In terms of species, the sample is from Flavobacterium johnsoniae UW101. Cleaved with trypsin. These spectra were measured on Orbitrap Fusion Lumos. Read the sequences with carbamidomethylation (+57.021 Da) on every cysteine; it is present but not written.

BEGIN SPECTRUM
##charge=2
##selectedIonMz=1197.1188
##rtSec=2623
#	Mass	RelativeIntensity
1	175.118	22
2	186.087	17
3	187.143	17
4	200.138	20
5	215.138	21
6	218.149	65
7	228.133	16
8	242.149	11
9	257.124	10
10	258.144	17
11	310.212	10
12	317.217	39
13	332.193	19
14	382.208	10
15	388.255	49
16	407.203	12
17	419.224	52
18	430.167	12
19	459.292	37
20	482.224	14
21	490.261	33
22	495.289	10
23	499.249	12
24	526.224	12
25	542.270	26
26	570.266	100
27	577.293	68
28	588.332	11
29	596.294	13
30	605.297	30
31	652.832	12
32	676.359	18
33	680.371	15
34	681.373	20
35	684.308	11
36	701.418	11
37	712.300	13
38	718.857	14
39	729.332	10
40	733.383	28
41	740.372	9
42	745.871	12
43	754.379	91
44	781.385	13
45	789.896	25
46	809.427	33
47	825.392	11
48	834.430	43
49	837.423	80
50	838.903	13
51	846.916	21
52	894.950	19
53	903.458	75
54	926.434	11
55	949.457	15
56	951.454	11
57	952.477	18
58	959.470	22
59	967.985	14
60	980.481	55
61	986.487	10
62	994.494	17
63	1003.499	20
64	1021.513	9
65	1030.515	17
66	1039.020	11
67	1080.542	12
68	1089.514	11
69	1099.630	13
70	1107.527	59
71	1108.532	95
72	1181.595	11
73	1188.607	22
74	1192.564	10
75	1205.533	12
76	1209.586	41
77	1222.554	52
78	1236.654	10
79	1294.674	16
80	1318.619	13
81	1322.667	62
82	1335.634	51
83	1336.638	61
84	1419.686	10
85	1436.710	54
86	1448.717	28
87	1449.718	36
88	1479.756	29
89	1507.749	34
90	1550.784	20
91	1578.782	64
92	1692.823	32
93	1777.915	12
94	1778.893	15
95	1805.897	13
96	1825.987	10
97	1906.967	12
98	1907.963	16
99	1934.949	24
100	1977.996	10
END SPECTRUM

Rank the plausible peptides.
RYSYPGIE[Methyl]QTLNAANLEAAVAK
Estimated probability: 0.90

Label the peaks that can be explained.
NA internal 186.087, TL-CO internal 187.143, y2-H2O 200.138, TL internal 215.138, y2 218.149, LN internal 228.133, AAV internal 242.149, NAA internal 257.124, y3 317.217, y4 388.255, b3 407.203, y5 459.292, a4 542.270, b4 570.266, y6 588.332, b11-H2O^2 652.832, y7 701.418, b12^2 718.857, b13-NH3^2 745.871, b13^2 754.379, b14-NH3^2 781.385, b14^2 789.896, a7 809.427, b7 837.423, b15^2 846.916, b16-NH3^2 894.950, b16^2 903.458, b17-NH3^2 959.470, b17^2 967.985, b8 980.481, b18-H2O^2 994.494, b18^2 1003.499, b19-NH3^2 1030.515, b19^2 1039.020, a9 1080.542, b9 1108.532, a10 1181.595, parent-NH3^2 1188.607, b10-NH3 1192.564, b10 1209.586, a11 1294.674, b11 1322.667, b12-NH3 1419.686, b12 1436.710, a13 1479.756, b13 1507.749, a14 1550.784, b14 1578.782, b15 1692.823, a16 1777.915, b16 1805.897, a17 1906.967, a17 13C 1907.963, b17 1934.949

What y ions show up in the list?
y2, y3, y4, y5, y6 and y7.

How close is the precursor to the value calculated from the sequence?
Expected m/z 1197.1266; deviation -6.5 ppm.

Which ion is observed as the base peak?
The signal at m/z 570.266 corresponds to b4, namely the first 4 residues (RYSY), charge 1+.

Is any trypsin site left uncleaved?
After R1; 1 in total.